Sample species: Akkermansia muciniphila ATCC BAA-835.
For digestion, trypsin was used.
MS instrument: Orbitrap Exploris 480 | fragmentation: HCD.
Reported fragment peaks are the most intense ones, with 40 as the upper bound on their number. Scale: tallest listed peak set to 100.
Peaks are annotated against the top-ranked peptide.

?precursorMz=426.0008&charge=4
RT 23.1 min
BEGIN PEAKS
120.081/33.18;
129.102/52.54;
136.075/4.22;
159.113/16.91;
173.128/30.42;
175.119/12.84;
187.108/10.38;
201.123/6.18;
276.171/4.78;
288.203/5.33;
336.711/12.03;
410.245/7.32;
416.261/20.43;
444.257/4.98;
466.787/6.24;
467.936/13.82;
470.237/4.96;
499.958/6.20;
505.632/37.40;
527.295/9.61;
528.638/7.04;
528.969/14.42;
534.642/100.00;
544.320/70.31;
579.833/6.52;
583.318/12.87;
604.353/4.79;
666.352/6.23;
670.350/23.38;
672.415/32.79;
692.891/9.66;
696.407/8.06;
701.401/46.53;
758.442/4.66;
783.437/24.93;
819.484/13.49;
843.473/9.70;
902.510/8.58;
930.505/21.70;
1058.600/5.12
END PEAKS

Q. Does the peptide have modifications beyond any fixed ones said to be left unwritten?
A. No, none to report.

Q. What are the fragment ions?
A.
ion	m/z
y1	175.119
y2	288.203
y3	416.261
y4	544.320
y5	672.415
y5^2	336.711
y6	819.484
y6^2	410.245
y7^2	466.787
y9^2	579.833
y11^2	701.401
y11^3	467.936
y12^3	505.632
y13^3	534.642
b2	187.108
y4-NH3	527.295
y11-NH3^2	692.891
a2	159.113
SL-CO internal	173.128
SL internal	201.123
FK internal	276.171
SLSR internal	444.257
SRPE internal	470.237
immonium F	120.081

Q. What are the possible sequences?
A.
1. VSLSRPELFKQQLR - almost certain

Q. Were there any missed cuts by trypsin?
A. 1 found, after K10.

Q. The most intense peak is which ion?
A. Peak m/z 534.642 -> y13^3: the last 13 residues (SLSRPELFKQQLR), charge 3+.